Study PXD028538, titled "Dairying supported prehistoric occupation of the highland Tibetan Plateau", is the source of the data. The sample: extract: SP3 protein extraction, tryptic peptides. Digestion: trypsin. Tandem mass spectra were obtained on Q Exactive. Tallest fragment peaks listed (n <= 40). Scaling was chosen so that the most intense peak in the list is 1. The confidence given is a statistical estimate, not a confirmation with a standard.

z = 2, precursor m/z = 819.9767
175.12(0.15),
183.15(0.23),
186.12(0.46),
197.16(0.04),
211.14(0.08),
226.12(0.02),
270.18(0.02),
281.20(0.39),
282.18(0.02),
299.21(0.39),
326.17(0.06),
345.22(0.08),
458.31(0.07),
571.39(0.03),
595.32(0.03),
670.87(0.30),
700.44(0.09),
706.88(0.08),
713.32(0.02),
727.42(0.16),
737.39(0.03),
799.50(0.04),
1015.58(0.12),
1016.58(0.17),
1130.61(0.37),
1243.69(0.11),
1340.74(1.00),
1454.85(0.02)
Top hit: GKLPIN[+0.9840]SEVEILGIR 0.99
Chemical formula: C73H127N19O23
Calculated monoisotopic mass: 1637.9352 Da
Intensity explained: 91%
Backbone bonds with an ion: 11 of 14
Observed mass: 1637.939 Da
Annotation:
175.12(0.15) (y(1)),
183.15(0.23) (internal LP-CO),
186.12(0.46) (b(2)),
197.16(0.04) (?),
211.14(0.08) (internal LP),
226.12(0.02) (?),
270.18(0.02) (?),
281.20(0.39) (b(3)-H2O),
282.18(0.02) (b(3)-NH3),
299.21(0.39) (b(3)),
326.17(0.06) (internal PIN[+0.9840]),
345.22(0.08) (y(3)),
458.31(0.07) (y(4)),
571.39(0.03) (y(5)),
595.32(0.03) (?),
670.87(0.30) (y(12)²⁺),
700.44(0.09) (y(6)),
706.88(0.08) (?),
713.32(0.02) (?),
727.42(0.16) (y(13)²⁺),
737.39(0.03) (?),
799.50(0.04) (y(7)),
1015.58(0.12) (y(9)),
1016.58(0.17) (?),
1130.61(0.37) (y(10)),
1243.69(0.11) (y(11)),
1340.74(1.00) (y(12)),
1454.85(0.02) (?)